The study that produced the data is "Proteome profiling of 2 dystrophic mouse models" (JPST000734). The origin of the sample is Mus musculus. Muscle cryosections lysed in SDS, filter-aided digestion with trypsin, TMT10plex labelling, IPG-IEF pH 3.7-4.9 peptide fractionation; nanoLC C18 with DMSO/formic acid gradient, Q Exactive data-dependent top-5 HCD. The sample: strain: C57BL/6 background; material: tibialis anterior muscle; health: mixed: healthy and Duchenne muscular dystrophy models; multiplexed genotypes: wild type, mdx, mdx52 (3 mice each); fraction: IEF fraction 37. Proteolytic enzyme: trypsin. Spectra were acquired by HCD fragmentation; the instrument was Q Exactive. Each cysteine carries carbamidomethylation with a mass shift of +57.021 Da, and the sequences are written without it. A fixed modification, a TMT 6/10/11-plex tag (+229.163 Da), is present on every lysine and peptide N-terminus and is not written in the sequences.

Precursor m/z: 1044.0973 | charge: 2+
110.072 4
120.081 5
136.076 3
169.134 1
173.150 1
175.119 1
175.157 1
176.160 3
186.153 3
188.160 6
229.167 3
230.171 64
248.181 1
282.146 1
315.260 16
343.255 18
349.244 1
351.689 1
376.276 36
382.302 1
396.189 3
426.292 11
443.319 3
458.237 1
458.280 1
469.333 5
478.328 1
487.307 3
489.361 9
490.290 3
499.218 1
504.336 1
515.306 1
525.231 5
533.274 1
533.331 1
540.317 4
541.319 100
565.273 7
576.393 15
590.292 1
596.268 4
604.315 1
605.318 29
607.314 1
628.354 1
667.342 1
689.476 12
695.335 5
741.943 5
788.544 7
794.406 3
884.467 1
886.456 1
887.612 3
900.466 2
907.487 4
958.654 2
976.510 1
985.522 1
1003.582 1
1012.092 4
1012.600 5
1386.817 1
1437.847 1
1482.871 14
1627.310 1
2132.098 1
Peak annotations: whole tag 230.171 | internal PPS 282.146 | a1 315.260 | b1 343.255 | y1 376.276 | internal PPSN 396.189 | b2-CH4SO 426.292 | y2 489.361 | b2 490.290 | internal PSNEA 499.218 | internal PPSNE 525.231 | b3-CH4SO 541.319 | y3 576.393 | internal PPSNEA 596.268 | b3 605.318 | y4 689.476 | y12 2+ 741.943 | y5 788.544 | b6 886.456 | y6 887.612 | y7 958.654 | precursor-CH4SO 2+ 1012.092 | precursor-CH4SO 2+ M+1 1012.600 | y12 1482.871
Match: LM(+15.99)DPPSNEAVVLSIK, probability 99%
Modified residues: oxidation on M2
Monoisotopic mass: 2086.1750 Da
Share of listed intensity explained: 79%
Precursor neutral mass: 2086.180 Da